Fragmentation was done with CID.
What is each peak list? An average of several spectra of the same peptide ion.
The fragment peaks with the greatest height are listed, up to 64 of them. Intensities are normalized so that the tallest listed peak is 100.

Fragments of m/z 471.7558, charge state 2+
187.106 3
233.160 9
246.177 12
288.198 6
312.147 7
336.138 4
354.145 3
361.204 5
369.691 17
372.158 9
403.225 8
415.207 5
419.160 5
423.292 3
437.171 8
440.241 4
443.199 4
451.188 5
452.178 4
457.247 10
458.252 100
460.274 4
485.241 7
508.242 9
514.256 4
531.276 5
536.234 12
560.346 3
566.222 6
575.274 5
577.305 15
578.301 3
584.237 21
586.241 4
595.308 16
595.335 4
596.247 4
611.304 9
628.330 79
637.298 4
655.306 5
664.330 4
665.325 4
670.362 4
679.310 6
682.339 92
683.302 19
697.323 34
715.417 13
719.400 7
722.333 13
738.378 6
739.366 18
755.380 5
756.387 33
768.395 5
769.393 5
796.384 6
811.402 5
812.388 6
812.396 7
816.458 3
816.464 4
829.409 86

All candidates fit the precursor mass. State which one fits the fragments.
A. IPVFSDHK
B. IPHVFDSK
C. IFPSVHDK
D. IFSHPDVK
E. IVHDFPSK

Candidate D, IFSHPDVK. The number of matched b and y ions is 3 for A, 4 for B, 4 for C, 10 for D and 3 for E.

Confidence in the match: confident
Explained peaks:
y2 +VK 246.177
y3 +D 361.204
y4 +P 458.252
y5 +H 595.308
y6 +S 682.339
y7 +F 829.409
y7++ 415.207
b4 485.241
b6 +PD 697.323
b7 +V 796.384
y4-H2O 440.241
y6-H2O 664.330
y7-H2O 811.402
b6-H2O 679.310
a2 233.160
a4 457.247
a7 768.395
internal-PDV 312.147
internal-FSH-H2O 354.145
internal-FSH 372.158
internal-SHPD 437.171